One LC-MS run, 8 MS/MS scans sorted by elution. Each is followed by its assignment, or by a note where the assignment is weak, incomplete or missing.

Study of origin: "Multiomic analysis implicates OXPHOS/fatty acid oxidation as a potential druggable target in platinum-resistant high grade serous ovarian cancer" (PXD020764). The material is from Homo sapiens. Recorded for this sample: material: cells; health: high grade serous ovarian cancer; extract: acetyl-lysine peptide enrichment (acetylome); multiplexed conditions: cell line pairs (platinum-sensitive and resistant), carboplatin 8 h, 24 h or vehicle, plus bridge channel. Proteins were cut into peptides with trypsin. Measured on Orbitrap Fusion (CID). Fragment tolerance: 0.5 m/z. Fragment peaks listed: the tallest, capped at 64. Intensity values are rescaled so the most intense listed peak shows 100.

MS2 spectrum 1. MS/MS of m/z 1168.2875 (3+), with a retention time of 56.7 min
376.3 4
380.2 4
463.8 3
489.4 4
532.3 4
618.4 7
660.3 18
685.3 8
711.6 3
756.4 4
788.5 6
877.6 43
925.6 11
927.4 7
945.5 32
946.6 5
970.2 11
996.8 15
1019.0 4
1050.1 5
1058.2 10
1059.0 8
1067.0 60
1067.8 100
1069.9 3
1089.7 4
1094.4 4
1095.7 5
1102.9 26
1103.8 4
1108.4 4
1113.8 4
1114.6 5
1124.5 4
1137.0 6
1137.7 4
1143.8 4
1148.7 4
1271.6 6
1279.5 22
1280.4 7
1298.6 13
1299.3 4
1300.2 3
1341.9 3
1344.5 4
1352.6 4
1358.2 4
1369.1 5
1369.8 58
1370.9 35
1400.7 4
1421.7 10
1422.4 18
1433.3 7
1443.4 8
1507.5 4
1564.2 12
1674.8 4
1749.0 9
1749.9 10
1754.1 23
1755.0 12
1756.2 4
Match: [TMT6plex]-SSQQPSTPQQAPPGQPQQGTFVAHK[Acetyl]EIK[TMT6plex] picked at isotope +1 (low); alternatively [TMT6plex]-SSQQPSTPQQAPPGQ[Deamidated]PQQGTFVAHK[Acetyl]EIK[TMT6plex] (very low); alternatively [TMT6plex]-SSQQPSTPQQAPPGQPQQ[Deamidated]GTFVAHK[Acetyl]EIK[TMT6plex] (very low); alternatively [TMT6plex]-SSQQPSTPQQAPPGQPQ[Deamidated]QGTFVAHK[Acetyl]EIK[TMT6plex] (very low)
A deamidated peptide is hard to tell from a heavier isotope of the unmodified one.
From protein: Zinc finger CCCH domain-containing protein 18 (ZC3H18, Q86VM9)
Protein positions: 790-817
Assigned peaks (first sequence): 489.4: y2 | 532.3: b3 | 618.4: y3 | 660.3: b4 | 685.3: b11++ | 788.5: y4 | 877.6: y13++ | 925.6: y5 | 945.5: b7 | 946.6: b7 iso1 | 970.2: y15++ | 996.8: y6 | 1058.2: y17-H2O++ | 1067.0: y17++ | 1095.7: y7 | 1102.9: y18++ | 1279.5: y21++ | 1298.6: b10 | 1369.8: b11 | 1370.9: b11 iso1 | 1400.7: y10 | 1421.7: y24++ | 1507.5: b26++ | 1564.2: b27++ | 1749.0: b15 | 1749.9: b15 iso1 | 1754.1: y13 | 1755.0: y13 iso1

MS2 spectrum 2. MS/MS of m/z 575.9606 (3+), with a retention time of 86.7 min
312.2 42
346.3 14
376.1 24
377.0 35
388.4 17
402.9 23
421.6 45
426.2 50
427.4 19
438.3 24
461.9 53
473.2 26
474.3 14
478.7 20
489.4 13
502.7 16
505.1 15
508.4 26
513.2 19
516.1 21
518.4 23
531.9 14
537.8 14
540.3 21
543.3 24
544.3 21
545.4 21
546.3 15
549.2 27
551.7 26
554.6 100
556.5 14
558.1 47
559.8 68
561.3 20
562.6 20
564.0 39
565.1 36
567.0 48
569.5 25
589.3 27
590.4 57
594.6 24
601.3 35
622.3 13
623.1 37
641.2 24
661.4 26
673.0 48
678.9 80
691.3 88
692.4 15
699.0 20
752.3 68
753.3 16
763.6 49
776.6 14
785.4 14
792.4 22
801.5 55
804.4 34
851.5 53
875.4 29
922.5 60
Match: [TMT6plex]-PMMYVALTYDHR (high)
Monoisotopic mass: 1724.8581 Da
Cleavages seen: 8 of 11
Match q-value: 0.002
From protein: Dihydrolipoyllysine-residue succinyltransferase component of 2-oxoglutarate dehydrogenase complex, mitochondrial (DLST, P36957)
Protein positions: 414-425
Assigned peaks: 312.2: y2 | 346.3: y5++ | 402.9: y6++ | 438.3: y7++ | 461.9: b6++ | 518.4: b7++ | 559.8: b8-H2O++ | 561.3: a3 | 569.5: y9++ | 589.3: b3 | 590.4: y4 | 691.3: y5 | 692.4: y5 iso1 | 699.0: b10-H2O++ | 752.3: b4 | 753.3: b4 iso1 | 776.6: b11++ | 804.4: y6 | 851.5: b5 | 875.4: y7 | 922.5: b6

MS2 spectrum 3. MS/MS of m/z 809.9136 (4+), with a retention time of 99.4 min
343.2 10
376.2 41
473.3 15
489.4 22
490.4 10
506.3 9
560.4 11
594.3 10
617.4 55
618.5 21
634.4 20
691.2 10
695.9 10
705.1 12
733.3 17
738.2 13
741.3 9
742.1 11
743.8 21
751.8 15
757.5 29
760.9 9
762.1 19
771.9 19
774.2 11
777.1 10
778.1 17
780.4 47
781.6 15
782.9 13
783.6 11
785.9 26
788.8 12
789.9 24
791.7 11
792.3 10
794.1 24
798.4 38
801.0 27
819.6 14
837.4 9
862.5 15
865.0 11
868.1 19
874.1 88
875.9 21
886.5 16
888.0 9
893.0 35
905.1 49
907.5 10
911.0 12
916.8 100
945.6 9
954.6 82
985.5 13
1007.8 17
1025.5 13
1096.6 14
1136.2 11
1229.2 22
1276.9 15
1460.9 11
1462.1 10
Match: [TMT6plex]-N[Deamidated]NHHLFTTTINLNSM[Oxidation]NDGWYGALK[TMT6plex] (low); alternatively [TMT6plex]-NN[Deamidated]HHLFTTTINLNSM[Oxidation]NDGWYGALK[TMT6plex] (very low); alternatively [TMT6plex]-NNHHLFTTTINLN[Deamidated]SM[Oxidation]NDGWYGALK[TMT6plex] (very low); alternatively [TMT6plex]-NNHHLFTTTIN[Deamidated]LNSM[Oxidation]NDGWYGALK[TMT6plex] (very low)
The peaks do not settle the modification site.
From protein: Tight junction protein 1 (TJP1, Q07157)
Protein positions: 764-787
Assigned peaks (first sequence): 376.2: y1 | 489.4: y2 | 560.4: y3 | 617.4: y4 | 618.5: y4 iso1 | 733.3: b4 | 780.4: y5 | 781.6: y5 iso1 | 801.0: y12++ | 874.1: b20+++ | 875.9: b13++ | 893.0: b21+++ | 916.8: b22+++ | 954.6: b23+++ | 1136.2: b18++ | 1229.2: b19++

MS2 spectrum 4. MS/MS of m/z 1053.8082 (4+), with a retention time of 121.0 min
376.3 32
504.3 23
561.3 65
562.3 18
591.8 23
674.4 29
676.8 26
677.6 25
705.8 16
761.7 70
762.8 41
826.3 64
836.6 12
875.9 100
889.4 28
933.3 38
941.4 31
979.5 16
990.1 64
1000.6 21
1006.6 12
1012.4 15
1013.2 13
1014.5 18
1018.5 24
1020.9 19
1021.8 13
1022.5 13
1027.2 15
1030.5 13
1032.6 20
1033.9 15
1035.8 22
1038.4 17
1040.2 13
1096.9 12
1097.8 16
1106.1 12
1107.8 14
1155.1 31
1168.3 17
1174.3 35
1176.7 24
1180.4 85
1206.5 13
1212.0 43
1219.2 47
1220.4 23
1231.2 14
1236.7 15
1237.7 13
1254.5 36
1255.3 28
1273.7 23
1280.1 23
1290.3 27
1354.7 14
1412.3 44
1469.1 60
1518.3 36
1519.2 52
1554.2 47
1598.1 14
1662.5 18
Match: [TMT6plex]-QRPDLGSAQK[Acetyl]GLQ[Deamidated]VDLQSDGAAAEDIVASEQSLGQK[TMT6plex] picked at isotope +1 (very low); alternatively [TMT6plex]-QRPDLGSAQ[Deamidated]K[Acetyl]GLQVDLQSDGAAAEDIVASEQSLGQK[TMT6plex] picked at isotope +1 (very low); alternatively [TMT6plex]-Q[Deamidated]RPDLGSAQK[Acetyl]GLQVDLQSDGAAAEDIVASEQSLGQK[TMT6plex] picked at isotope +1 (very low)
From protein: DNA replication licensing factor MCM4 (MCM4, P33991)
Protein positions: 114-149
Assigned peaks (first sequence): 376.3: y1 | 504.3: y2 | 561.3: y3 | 562.3: y3 iso1 | 591.8: b9++ | 674.4: y4 | 676.8: b10++ | 826.3: b13++ | 875.9: b14++ | 889.4: y6 | 933.3: b15++ | 979.5: b26+++ | 990.1: b16++ | 1000.6: y18-H2O++ or y7-H2O | 1018.5: y7 | 1097.8: b18++ | 1106.1: y30+++ | 1155.1: b19++ | 1176.7: y9 | 1219.2: b21++ | 1231.2: y22++ | 1236.7: b34+++ | 1254.5: b22++ | 1290.3: b23++ | 1354.7: b24++ | 1412.3: b25++ | 1469.1: b26++ | 1518.3: b27++ | 1554.2: b28++

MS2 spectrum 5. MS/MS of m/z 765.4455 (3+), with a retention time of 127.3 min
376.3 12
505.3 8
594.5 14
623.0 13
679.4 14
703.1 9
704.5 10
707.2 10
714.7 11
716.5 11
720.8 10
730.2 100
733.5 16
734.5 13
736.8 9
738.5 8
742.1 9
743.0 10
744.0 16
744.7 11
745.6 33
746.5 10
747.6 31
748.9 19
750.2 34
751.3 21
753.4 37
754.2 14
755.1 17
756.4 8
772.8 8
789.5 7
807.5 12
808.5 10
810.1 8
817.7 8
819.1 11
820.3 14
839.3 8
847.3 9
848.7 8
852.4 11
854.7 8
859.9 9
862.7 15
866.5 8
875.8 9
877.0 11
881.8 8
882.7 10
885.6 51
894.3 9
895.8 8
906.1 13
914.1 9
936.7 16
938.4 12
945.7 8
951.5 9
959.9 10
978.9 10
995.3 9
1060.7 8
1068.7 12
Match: [TMT6plex]-HRPIGIGVQGLADAFILMR picked at isotope +1 (medium)
Assigned peaks: 505.3: b2-H2O | 594.5: b9++ | 623.0: b10++ | 679.4: y5 | 716.5: b4-NH3 | 733.5: b4 | 750.2: y6 | 751.3: y6 iso1 | 881.8: b15++ | 885.6: b6-H2O or y17++ | 936.7: y8 | 938.4: b16++

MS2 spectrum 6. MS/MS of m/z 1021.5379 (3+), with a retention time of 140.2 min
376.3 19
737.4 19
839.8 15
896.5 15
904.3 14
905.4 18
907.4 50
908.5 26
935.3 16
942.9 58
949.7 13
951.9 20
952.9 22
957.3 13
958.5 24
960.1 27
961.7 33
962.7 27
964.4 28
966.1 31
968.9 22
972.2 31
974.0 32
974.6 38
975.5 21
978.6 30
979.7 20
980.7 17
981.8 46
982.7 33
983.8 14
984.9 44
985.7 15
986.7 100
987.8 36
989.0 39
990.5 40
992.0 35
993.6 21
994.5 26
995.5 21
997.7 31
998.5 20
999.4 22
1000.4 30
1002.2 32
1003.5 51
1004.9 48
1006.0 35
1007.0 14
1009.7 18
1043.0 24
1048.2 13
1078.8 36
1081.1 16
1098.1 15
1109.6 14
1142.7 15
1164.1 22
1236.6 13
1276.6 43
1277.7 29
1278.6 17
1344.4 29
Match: [TMT6plex]-TVDGMQQEGTPYTGILYAGIM[Oxidation]LTK[TMT6plex] picked at isotope +1 (low); alternatively [TMT6plex]-TVDGMQ[Deamidated]QEGTPYTGILYAGIM[Oxidation]LTK[TMT6plex] (very low); alternatively [TMT6plex]-TVDGMQQ[Deamidated]EGTPYTGILYAGIM[Oxidation]LTK[TMT6plex] (very low)
Assigned peaks (first sequence): 376.3: y1 | 737.4: y4 | 904.3: b15++ | 907.4: y6 | 908.5: y6 iso1 | 978.6: y7 | 979.7: y7 iso1 | 1043.0: b17++ | 1236.6: b21++ or y9-H2O | 1276.6: b10 | 1277.7: b10 iso1

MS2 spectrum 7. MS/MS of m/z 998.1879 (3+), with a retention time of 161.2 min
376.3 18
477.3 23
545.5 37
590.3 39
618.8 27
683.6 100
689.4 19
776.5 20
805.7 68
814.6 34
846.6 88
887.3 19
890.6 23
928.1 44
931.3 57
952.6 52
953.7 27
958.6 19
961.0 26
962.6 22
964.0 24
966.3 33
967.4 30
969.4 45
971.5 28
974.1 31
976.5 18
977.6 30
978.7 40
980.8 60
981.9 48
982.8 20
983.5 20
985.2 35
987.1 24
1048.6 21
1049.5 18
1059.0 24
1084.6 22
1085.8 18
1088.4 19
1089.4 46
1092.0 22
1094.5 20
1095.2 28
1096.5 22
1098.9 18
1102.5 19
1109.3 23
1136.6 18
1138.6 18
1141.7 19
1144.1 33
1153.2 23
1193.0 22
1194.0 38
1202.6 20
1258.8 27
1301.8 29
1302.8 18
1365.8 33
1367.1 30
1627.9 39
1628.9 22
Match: [TMT6plex]-SFVLEFHFEPNDYFTNSVLTK[TMT6plex] (high)
Monoisotopic mass: 2991.5424 Da
Cleavages seen: 12 of 20
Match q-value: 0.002
From protein: Nucleosome assembly protein 1-like 4 (NAP1L4, Q99733)
Protein positions: 203-223
Assigned peaks: 376.3: y1 | 477.3: y2 | 545.5: b7++ | 590.3: y3 | 618.8: b8++ | 683.6: b9++ | 689.4: y4 | 776.5: y5 | 805.7: b5 | 814.6: y12++ | 846.6: b12++ | 890.6: y6 | 928.1: b13++ | 952.6: b6 or y14++ | 1085.8: y16-H2O++ | 1089.4: b7 | 1094.5: y16++ | 1109.3: b16++ | 1138.6: y8 | 1258.8: b19++ | 1301.8: y9 | 1302.8: y9 iso1 | 1365.8: b9 | 1627.9: y12 | 1628.9: y12 iso1

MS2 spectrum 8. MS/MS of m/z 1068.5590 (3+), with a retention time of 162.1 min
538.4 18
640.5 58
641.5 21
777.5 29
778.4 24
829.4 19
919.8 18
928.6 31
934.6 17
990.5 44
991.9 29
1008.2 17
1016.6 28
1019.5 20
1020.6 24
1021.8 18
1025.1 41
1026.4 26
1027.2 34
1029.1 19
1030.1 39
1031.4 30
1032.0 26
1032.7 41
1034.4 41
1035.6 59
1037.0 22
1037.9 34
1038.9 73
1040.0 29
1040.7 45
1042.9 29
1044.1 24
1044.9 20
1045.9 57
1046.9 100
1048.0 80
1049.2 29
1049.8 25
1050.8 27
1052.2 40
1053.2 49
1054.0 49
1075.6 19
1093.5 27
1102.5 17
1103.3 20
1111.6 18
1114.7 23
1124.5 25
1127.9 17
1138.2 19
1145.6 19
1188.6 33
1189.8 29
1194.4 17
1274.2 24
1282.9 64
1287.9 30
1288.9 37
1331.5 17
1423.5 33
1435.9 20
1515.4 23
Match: [TMT6plex]-TNTPADVFIVFTDN[Deamidated]ETFAGGVHPAIALR (low)
Assigned peaks: 640.5: y6 | 641.5: y6 iso1 | 777.5: y7 or y15++ | 829.4: b6 | 928.6: b7 | 990.5: y10 | 1075.6: b8 | 1282.9: b22++ | 1287.9: b10 | 1331.5: b23++ | 1423.5: b25++ | 1515.4: b27++